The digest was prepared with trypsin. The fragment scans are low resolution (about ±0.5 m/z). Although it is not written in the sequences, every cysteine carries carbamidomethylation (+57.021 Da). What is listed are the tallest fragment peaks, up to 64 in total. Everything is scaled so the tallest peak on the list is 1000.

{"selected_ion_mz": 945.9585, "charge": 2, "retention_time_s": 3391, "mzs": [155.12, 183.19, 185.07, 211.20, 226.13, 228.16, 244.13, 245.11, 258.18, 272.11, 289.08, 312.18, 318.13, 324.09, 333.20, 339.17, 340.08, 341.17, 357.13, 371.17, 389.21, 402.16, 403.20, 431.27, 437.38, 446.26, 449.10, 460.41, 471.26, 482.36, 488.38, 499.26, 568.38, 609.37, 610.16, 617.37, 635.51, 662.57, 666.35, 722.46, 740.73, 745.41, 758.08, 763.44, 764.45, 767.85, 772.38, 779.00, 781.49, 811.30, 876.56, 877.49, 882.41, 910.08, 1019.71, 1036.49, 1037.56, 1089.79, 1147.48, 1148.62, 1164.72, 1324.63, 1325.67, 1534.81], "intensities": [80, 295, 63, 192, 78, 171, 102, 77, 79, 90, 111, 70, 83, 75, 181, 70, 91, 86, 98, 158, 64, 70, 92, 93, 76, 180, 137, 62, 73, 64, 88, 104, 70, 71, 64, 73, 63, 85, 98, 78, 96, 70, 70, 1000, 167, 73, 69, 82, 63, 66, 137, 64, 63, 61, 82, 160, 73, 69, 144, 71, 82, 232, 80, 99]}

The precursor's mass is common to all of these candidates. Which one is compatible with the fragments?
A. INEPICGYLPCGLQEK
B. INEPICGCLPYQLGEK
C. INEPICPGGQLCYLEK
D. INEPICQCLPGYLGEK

Answer: D (INEPICQCLPGYLGEK).

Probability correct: 0.99
Fragment matches: 763.44 y7, 1324.63 y11, 211.20 b2-NH3, 333.20 y3, 446.26 y4, 228.16 b2, 764.45 y7 isotope, 1036.49 y9, 1147.48 y10-NH3, 876.56 y8, 1534.81 y13, 357.13 b3, 666.35 y6, 340.08 b3-NH3, 1164.72 y10, 1325.67 y11 isotope, 258.18 y2-H2O, 767.85 y13++, 1037.56 y9 isotope, 609.37 y5, 1148.62 y10-NH3 isotope, 339.17 b3-H2O, 745.41 y7-H2O, 877.49 y8 isotope